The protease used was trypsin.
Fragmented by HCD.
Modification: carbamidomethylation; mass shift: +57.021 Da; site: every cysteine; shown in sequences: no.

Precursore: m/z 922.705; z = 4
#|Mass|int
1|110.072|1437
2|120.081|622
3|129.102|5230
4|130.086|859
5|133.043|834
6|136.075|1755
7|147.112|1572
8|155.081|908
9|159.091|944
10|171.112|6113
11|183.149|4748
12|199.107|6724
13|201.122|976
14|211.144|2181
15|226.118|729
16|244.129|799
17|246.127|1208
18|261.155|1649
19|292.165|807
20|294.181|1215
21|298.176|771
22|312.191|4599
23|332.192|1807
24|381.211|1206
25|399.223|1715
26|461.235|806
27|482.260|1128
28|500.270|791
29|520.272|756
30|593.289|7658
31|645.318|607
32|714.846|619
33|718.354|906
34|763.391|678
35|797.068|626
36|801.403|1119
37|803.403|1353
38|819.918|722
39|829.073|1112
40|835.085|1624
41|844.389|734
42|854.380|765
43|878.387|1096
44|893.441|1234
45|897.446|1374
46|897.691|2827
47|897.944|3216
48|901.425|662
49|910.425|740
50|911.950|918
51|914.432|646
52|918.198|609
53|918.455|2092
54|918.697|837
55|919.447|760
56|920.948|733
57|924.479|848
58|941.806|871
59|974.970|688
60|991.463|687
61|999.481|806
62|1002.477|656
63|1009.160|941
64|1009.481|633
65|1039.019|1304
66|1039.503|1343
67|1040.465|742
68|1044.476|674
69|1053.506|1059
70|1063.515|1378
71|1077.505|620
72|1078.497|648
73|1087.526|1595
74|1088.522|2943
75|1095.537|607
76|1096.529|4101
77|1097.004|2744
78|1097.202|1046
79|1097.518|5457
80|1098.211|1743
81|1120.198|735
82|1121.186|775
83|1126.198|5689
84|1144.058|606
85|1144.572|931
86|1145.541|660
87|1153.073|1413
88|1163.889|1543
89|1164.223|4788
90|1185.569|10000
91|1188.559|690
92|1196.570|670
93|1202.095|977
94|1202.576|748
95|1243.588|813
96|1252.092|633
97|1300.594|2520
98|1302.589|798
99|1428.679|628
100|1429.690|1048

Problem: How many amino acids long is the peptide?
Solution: 32 residues in total.

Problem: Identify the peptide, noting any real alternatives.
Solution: TPISTYSDSYRAPTSIKEVYKDPPLCAWEANK
P(correct): 99%

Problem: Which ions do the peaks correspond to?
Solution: y1-H2O = 129.102; y1-NH3 = 130.086; imm(C(cam)) = 133.043; imm(Y) = 136.075; y1 = 147.112; imm(W) = 159.091; a2 = 171.112; int. PI-CO = 183.149; b2 = 199.107; int. IS = 201.122; int. PI = 211.144; y2-NH3 = 244.129; y2 = 261.155; int. YK = 292.165; b3-H2O = 294.181; int. PIS = 298.176; b3 = 312.191; y3 = 332.192; b4-H2O = 381.211; b4 = 399.223; y4 = 461.235; b5-H2O = 482.260; b5 = 500.270; int. KEVY = 520.272; y10(2+) = 593.289; b6-H2O = 645.318; y12(2+) = 714.846; y6 = 718.354; b22(3+) = 835.085; y7 = 878.387; y31(4+) = 897.446; y31(4+) M+1 = 897.691; y31(4+) M+2 = 897.944; y15-H2O(2+) = 901.425; prec-H2O(4+) = 918.198; prec-NH3(4+) = 918.455; y24(3+) = 941.806; y8 = 991.463; y26(3+) = 1009.160; y27(3+) = 1063.515; y9 = 1088.522; y28(3+) = 1097.202; y29(3+) = 1126.198; y10 = 1185.569; y11 = 1300.594; y12 = 1428.679; y12 M+1 = 1429.690